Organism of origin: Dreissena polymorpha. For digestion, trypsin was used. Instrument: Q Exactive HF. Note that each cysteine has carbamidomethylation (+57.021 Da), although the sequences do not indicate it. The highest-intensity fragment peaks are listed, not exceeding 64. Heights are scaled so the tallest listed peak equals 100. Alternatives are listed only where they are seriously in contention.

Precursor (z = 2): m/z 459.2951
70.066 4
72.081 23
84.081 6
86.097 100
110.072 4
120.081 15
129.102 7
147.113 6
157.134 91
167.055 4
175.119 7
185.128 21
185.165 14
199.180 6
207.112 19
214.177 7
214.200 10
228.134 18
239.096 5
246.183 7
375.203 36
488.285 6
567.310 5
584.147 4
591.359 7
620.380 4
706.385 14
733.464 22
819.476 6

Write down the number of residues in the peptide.
Number of residues: 8.

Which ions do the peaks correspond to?
72.081 (imm(V)), 84.081 (imm(K-NH3)), 86.097 (imm(L/I)), 120.081 (imm(F)), 129.102 (y1-H2O), 147.113 (y1), 157.134 (a2), 185.128 (b2), 228.134 (internal LN), 246.183 (y2), 375.203 (internal LNF), 488.285 (internal ILNF), 620.380 (y5), 733.464 (y6)

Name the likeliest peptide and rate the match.
AILNFIVK
Certainty: very likely

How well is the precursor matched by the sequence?
The calculated m/z equals 459.2946; accordingly, the error equals +1.2 ppm.

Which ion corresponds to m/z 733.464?
m/z 733.464 represents y6, namely the last 6 residues (LNFIVK), charge 1+.